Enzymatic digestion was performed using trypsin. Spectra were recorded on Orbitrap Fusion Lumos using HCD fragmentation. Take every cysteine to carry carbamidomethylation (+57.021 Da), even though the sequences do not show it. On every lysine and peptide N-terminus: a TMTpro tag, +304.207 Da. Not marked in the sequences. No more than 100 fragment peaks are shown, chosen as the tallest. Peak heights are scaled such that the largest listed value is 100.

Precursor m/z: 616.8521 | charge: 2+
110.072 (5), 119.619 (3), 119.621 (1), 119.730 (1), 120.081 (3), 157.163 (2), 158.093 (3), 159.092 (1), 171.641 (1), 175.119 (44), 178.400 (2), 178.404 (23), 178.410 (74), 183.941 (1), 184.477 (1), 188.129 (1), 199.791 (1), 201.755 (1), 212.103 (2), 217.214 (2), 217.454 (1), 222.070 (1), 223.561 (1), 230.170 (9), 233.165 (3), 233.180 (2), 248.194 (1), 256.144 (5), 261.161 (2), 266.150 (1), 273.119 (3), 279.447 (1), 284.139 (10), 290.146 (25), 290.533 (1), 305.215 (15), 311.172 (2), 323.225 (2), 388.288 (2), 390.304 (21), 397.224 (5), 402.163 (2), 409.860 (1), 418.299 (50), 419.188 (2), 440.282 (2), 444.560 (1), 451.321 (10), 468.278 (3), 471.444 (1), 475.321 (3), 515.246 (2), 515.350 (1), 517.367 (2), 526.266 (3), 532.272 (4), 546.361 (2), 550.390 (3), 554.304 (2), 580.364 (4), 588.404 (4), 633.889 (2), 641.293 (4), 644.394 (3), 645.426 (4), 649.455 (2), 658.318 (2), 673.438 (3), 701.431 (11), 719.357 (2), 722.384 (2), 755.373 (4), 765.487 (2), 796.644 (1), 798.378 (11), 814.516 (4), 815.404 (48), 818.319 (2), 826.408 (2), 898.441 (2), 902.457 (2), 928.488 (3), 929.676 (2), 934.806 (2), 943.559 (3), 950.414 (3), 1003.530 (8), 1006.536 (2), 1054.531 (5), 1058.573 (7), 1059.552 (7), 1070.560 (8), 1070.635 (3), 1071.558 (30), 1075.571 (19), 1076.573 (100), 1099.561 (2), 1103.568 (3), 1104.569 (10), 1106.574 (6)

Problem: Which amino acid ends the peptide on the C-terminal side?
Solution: Arginine [R].

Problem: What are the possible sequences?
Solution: IPWLEDR
Probability correct: 99%

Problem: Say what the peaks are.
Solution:
y1-NH3: 158.093
imm(W): 159.092
y1: 175.119
y2-NH3: 273.119
y2: 290.146
tag ion: 305.215
a1: 390.304
internal-PWL: 397.224
y3-NH3: 402.163
b1: 418.299
y3: 419.188
y4-NH3: 515.246
b2: 515.350
internal-PWLE: 526.266
y4: 532.272
internal-PWLED: 641.293
a3: 673.438
b3: 701.431
y6-NH3: 798.378
b4: 814.516
y6: 815.404
b5: 943.559

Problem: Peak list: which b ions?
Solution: b1, b2, b3, b4 and b5.

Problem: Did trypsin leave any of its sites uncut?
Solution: No, none.

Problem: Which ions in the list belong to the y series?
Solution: y1, y2, y3, y4 and y6.